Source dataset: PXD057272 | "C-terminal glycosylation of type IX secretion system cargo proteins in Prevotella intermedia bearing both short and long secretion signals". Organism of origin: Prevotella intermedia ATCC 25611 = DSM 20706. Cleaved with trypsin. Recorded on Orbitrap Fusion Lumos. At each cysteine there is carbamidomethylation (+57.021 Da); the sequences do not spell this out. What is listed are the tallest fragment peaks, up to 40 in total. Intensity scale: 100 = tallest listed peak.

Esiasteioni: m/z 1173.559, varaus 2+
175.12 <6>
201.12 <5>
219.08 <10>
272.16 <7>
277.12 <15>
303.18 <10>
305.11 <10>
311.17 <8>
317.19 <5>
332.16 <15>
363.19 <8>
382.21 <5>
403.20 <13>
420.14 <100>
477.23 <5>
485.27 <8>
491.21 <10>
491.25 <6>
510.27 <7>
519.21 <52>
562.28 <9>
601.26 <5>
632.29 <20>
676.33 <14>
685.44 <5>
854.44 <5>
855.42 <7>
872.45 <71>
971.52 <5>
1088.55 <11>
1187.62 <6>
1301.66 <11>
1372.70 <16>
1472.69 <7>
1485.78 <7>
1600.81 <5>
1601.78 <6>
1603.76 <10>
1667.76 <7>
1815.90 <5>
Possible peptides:
1) (+26)-DYDVLIEGNTDNVPVNAQSEK [0.90]
Mods: an acetaldehyde adduct on the N-terminus
Calculated monoisotopic mass: 2345.1023 Da
Backbone bonds with an ion: 11 of 20
Stretches of unproven order: D1-Y2, I6-E7, G8-N12, P14-V15, S19-K21
Assignments: {"277.12": "a2", "305.11": "b2", "311.17": "int. NVP", "363.19": "y3", "382.21": "int. PVNA", "420.14": "b3", "491.21": "a4", "491.25": "y4", "510.27": "int. PVNAQ", "519.21": "b4", "562.28": "y5", "632.29": "b5", "676.33": "y6", "854.44": "y8-H2O", "855.42": "y8-NH3", "872.45": "y8", "971.52": "y9", "1472.69": "y14"}